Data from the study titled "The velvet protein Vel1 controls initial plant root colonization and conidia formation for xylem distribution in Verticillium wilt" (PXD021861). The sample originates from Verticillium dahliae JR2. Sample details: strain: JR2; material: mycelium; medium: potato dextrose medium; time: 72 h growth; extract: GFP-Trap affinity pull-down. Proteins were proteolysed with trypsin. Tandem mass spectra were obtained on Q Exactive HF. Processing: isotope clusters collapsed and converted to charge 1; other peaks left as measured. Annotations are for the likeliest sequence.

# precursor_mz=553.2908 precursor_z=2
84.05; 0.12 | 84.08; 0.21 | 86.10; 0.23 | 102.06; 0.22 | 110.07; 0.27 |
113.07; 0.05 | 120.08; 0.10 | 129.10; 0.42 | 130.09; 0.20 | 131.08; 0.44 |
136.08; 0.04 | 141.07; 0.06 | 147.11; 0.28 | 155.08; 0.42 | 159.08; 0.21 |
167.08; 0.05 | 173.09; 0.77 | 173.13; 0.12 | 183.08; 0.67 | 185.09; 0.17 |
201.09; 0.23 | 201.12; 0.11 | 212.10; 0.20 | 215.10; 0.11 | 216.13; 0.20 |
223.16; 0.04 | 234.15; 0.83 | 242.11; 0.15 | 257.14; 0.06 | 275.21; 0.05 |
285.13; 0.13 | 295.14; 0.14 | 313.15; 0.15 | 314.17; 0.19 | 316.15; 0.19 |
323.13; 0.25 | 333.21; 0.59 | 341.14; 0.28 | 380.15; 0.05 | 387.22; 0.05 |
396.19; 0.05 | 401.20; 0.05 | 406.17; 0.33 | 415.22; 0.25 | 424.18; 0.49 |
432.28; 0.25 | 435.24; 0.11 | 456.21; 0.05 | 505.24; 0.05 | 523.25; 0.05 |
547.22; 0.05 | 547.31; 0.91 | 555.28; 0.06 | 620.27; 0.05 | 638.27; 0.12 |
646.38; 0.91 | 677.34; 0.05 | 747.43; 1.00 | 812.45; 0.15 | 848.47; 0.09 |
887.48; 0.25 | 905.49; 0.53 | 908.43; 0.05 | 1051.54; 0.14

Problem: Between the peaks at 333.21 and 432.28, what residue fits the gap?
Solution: The spacing of 99.07 matches valine (V), whose residue mass is 99.07.

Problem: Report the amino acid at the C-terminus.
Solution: That is lysine (K).

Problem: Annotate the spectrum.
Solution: 147.11 -> y1 | 234.15 -> y2 | 333.21 -> y3 | 432.28 -> y4 | 547.31 -> y5 | 646.38 -> y6 | 747.43 -> y7 | 848.47 -> y8 | 905.49 -> y9 | 201.09 -> b2 | 129.10 -> y1-H2O | 130.09 -> y1-NH3 | 216.13 -> y2-H2O | 887.48 -> y9-H2O | 183.08 -> b2-H2O | 341.14 -> b4-H2O | 102.06 -> a1 | 173.09 -> a2 | 131.08 -> internal-GT-CO | 141.07 -> internal-GT-H2O | 159.08 -> internal-GT | 173.13 -> internal-TV-CO | 201.12 -> internal-TV | 215.10 -> internal-VD | 314.17 -> internal-VDV | 316.15 -> internal-TVD | 401.20 -> internal-DVVS | 415.22 -> internal-TVDV | 84.05 -> E-H2O immonium | 84.08 -> K-NH3 immonium

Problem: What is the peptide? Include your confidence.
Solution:
1. EAGTTVDVVSK 99%

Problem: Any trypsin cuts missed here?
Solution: No missed sites.

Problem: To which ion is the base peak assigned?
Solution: Ion y7 is the peak at m/z 747.43: the last 7 residues (TVDVVSK), charge 1+.

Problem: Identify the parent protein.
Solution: Triosephosphate isomerase (BJF96_g1677, A0A2J8EY50), residues 134 to 144.

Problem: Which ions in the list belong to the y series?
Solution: y1, y2, y3, y4, y5, y6, y7, y8 and y9.